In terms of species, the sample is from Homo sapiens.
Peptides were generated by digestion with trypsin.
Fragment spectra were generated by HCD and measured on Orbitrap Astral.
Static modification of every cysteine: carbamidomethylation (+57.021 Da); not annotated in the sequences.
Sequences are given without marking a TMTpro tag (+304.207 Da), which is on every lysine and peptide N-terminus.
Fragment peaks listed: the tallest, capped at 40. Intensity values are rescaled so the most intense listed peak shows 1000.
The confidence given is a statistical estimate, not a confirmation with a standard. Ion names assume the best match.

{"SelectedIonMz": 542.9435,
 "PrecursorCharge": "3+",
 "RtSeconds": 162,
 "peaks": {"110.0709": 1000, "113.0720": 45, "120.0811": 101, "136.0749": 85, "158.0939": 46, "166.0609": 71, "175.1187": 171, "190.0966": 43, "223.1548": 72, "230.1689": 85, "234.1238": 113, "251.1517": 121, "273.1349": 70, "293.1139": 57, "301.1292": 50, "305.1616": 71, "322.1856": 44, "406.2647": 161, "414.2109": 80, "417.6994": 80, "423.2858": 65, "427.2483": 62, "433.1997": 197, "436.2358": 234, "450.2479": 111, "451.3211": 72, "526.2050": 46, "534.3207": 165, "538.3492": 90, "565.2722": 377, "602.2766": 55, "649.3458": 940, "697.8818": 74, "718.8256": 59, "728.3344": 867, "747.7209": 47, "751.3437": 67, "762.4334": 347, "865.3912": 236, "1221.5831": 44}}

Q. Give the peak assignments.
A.
  110.0709 H immonium
  649.3458 b3
  728.3344 y5
  565.2722 y4
  762.4334 b4
  865.3912 y6
  436.2358 y3
  433.1997 y6++
  175.1187 y1
  534.3207 b2
  406.2647 b1
  251.1517 internal LH
  450.2479 b5++
  120.0811 F immonium
  136.0749 Y immonium
  414.2109 internal LHY
  223.1548 internal LH-CO
  305.1616 y2-NH3
  273.1349 internal HY-CO
  293.1139 internal YE
  602.2766 y9-H2O++
  301.1292 internal HY
  158.0939 y1-NH3
  322.1856 y2

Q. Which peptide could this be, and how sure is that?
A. TQDLHYENFR
Confidence in the match: 0.99

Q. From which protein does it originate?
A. Septin-2 (SEPTIN2, Q15019), residues 291 to 300.

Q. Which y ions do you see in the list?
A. y1, y2, y3, y4, y5 and y6.

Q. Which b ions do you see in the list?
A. b1, b2, b3, b4 and b5.

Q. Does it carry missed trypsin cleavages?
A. No missed cleavages.